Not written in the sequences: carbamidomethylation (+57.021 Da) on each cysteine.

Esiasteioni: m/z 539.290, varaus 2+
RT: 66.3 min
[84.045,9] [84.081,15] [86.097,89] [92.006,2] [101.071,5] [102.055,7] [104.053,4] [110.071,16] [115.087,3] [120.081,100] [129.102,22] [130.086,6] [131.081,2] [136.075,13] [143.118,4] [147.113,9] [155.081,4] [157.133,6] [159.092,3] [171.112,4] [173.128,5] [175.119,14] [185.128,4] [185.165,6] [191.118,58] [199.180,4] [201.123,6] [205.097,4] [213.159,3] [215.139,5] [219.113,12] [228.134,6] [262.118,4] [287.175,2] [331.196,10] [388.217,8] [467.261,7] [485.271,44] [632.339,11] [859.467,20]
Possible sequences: {"AFGGLFPGPSK": "99%"}
Mods: none; Formula: C52H76N12O13; Bond coverage: 6 of 10; Measured neutral mass: 1076.565 Da
What each peak is: {"120.081": "immonium F", "86.097": "immonium L/I", "191.118": "a2", "485.271": "y5", "129.102": "y1-18", "859.467": "y9", "84.081": "immonium K-17", "219.113": "b2", "632.339": "y6", "331.196": "y3", "147.113": "y1", "388.217": "y4", "467.261": "y5-18", "130.086": "y1-17", "228.134": "internal GGL", "143.118": "internal GL-28", "262.118": "internal FGG", "155.081": "internal PG", "205.097": "internal FG", "171.112": "internal GL"}

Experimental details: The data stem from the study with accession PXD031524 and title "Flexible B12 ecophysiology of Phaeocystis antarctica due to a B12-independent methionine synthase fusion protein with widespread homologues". Biological source: Phaeocystis antarctica. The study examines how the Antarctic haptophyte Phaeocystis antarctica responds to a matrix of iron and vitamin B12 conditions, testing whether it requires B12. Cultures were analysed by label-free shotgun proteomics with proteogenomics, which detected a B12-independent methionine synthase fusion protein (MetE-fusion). The proteins had been digested by trypsin. Acquisition was done on Q Exactive.